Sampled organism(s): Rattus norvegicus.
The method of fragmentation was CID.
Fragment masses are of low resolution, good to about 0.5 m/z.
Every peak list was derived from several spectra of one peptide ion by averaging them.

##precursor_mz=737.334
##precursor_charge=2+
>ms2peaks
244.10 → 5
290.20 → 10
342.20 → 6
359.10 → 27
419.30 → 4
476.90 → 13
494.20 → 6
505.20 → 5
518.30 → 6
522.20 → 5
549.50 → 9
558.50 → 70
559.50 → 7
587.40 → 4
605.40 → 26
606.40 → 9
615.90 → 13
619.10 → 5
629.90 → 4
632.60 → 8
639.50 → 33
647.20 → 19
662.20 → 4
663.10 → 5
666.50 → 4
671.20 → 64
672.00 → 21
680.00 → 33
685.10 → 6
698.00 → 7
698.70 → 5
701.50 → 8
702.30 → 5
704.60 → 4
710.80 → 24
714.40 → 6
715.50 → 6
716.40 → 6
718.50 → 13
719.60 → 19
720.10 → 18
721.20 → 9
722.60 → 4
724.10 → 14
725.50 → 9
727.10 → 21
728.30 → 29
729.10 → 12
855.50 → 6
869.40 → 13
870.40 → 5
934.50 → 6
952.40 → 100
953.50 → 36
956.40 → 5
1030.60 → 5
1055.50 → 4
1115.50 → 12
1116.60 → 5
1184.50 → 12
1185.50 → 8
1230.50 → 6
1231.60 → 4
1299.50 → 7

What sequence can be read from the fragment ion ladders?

Neutral precursor mass: 1472.653 Da, from m/z 737.334 at charge 2+.

Take water plus a proton (19.018) as the start and read the y series from the C-terminus:
y2 290.20: +271.18 = a gap that fits D + R (order open)
y4 518.30: +228.10 = a gap that fits D + L/I, or E + V, or M + P, or N + N (order open)
y5 605.40: +87.10 = S
y7 855.50: +250.10 = a gap that fits C + F, or C + M(+15.99), or H + L/I, or S + Y (order open)
y8 952.40: +96.90 = P
y9 1115.50: +163.10 = Y
y10 1230.50: +115.00 = D
The whole peptide (MH+) lies 243.16 above the last y ion, matching a gap that fits D + K/Q, or E + N, or G + W, or R + S (order open)

The b ladder begins at 1.007 (a proton) and is read from the N-terminus:
b2 244.10: +243.09 = a gap that fits D + K/Q, or E + N, or G + W, or R + S (order open)
b3 359.10: +115.00 = D
b4 522.20: +163.10 = Y
b5 619.10: +96.90 = P
b7 869.40: +250.30 = a gap that fits C + F, or C + M(+15.99), or H + L/I, or S + Y (order open)
b8 956.40: +87.00 = S
b9 1055.50: +99.10 = V
b10 1184.50: +129.00 = E
b11 1299.50: +115.00 = D
From the end of the b ladder to the whole peptide (MH+, less water): 156.15 = R

The steps fix [243.09 Da]DYP[250.30 Da]SVEDR, where a mass stands for residues that they leave open.

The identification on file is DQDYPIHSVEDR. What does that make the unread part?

243.09: DQ, 243.086 by calculation
250.30: IH, 250.143 by calculation
Whole peptide: calculated 1472.653 Da, measured 1472.653.

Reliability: confident
Assignments: 290.20 y2 | 518.30 y4 | 605.40 y5 | 855.50 y7 | 952.40 y8 | 476.90 y8²⁺ | 1115.50 y9 | 558.50 y9²⁺ | 1230.50 y10 | 615.90 y10²⁺ | 680.00 y11²⁺ | 244.10 b2 | 359.10 b3 | 522.20 b4 | 619.10 b5 | 869.40 b7 | 956.40 b8 | 1055.50 b9 | 1184.50 b10 | 1299.50 b11 | 934.50 y8-H2O | 549.50 y9-H2O²⁺ | 342.20 b3-NH3 | 505.20 b4-NH3 | 714.40 b6-H2O | 494.20 a4 | 728.30 parent-H2O²⁺ | 606.40 y5 iso1 | 870.40 b7 iso1 | 953.50 y8 iso1 | 1116.60 y9 iso1 | 1185.50 b10 iso1 | 1231.60 y10 iso1